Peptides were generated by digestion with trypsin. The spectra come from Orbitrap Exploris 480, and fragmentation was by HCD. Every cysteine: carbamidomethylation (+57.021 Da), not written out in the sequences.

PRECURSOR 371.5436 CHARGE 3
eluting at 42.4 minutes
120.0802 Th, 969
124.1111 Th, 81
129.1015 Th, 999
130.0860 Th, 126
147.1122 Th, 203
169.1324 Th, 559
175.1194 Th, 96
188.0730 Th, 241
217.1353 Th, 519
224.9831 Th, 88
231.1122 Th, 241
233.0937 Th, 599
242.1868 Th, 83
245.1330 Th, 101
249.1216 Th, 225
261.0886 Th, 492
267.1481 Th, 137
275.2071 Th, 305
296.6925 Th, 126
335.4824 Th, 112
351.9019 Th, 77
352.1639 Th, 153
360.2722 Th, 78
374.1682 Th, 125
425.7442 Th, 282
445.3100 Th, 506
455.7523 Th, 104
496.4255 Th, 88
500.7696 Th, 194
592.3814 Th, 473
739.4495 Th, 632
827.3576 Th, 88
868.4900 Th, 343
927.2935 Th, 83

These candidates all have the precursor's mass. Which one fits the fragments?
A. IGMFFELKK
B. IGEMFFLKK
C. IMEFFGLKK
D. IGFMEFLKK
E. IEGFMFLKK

The answer is C. b and y ions matched to peaks: 2 for A, 2 for B, 9 for C, 2 for D and 2 for E.

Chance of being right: 99%
Annotation:
129.1015,y1-H2O
120.0802,F immonium
739.4495,y6
233.0937,ME-CO internal
217.1353,a2
445.3100,y4
261.0886,ME internal
592.3814,y5
868.4900,y7
275.2071,y2
425.7442,y7-H2O^2
147.1122,y1
352.1639,FFG internal
130.0860,y1-NH3
296.6925,y5^2
374.1682,b3
245.1330,b2
242.1868,LK internal